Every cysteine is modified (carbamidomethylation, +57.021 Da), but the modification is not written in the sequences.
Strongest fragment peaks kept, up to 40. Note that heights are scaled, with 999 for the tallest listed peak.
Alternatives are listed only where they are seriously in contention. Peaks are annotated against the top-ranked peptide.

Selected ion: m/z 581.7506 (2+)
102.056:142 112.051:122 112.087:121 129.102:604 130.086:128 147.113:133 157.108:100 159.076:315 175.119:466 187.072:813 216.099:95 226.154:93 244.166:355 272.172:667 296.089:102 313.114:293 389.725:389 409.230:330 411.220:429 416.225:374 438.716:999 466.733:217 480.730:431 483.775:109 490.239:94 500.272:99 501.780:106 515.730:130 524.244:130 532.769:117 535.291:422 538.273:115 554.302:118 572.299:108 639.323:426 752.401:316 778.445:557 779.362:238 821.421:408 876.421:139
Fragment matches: 175.12 y1, 272.17 y2, 409.23 y3, 538.27 y4, 639.32 y5, 752.40 y6, 157.11 y1-18, 821.42 y7-98, 411.22 y7-98(2+), 313.11 b3-98, 216.10 a2, 102.06 immonium E, 112.09 immonium R-17
Candidates: {"NES[Phospho]LTEHPR": "high"}
Modifications: phosphorylation on S3
Theoretical neutral mass: 1161.4816 Da
Precursor error: +4.4 ppm
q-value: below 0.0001
Organism: Homo sapiens

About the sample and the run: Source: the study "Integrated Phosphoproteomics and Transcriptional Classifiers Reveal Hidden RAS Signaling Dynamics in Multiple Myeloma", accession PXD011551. The sample material stems from Homo sapiens. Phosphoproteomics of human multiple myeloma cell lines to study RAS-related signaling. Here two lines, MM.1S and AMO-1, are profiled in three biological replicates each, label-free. Experimental condition: health: multiple myeloma; strain: MM.1S; extract: phosphopeptide enrichment (Fe3+-IMAC). Digestion was done with trypsin. Recorded with HCD fragmentation (instrument: Q Exactive Plus).